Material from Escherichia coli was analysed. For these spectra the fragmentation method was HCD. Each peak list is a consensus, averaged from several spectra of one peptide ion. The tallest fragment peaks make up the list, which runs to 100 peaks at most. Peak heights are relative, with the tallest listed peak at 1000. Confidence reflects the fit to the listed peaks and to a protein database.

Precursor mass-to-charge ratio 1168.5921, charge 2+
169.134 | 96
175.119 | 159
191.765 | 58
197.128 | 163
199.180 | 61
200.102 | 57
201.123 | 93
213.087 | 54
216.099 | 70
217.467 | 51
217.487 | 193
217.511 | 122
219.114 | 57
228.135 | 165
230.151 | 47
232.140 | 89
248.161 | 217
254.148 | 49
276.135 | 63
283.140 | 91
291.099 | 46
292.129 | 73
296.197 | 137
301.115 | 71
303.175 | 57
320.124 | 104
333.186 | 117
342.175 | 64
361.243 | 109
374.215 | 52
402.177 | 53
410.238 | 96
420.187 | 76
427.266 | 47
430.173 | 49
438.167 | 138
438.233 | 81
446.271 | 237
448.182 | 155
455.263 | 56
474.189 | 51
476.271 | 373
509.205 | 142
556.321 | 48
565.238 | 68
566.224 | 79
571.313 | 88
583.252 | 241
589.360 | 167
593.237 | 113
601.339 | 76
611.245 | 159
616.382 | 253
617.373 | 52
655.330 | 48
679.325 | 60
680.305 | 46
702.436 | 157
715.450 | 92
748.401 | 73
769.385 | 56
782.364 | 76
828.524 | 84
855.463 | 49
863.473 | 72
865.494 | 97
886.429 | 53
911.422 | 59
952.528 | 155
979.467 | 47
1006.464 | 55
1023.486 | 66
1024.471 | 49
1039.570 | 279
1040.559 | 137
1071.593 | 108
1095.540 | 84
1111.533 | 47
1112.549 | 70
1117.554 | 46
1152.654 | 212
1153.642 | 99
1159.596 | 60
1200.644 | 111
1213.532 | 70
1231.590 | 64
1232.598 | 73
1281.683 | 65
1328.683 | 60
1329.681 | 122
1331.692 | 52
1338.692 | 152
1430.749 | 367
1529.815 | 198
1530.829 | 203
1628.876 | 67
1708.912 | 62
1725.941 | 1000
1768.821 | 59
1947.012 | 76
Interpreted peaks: y1 +R (175.119), y2 +G (232.140), y3 +T (333.186), y4 +I (446.271), y6 +GI (616.382), y7 +V (715.450), y8 +L (828.524), y10 +NE (1071.593), y11 +E (1200.644), y12 +E (1329.681), y13 +T (1430.749), y14 +V (1529.815), y15 +V (1628.876), y16 +P (1725.941), y16^2 (863.473), b3 +NGF[Deamidated] (320.124), b5 +AG (448.182), b6 +Y (611.245), y16-17 (1708.912), b5-18 (430.173), b6-18 (593.237), a3 (292.129), a5 (420.187), a6 (583.252), precursor-18^2 (1159.596), internal PVV (296.197), internal TEEN (474.189), internal PVVTEE (655.330), y14 13C (1530.829)
What it could be:
* NGF[Deamidated]AGYPVVTEENELVGIITGR (firm)
Modifications: deamidation on F3 | Taxon: Escherichia coli | Order not fixed by the main ion series: N1-F3, A4-G5, N13-E14, G17-I18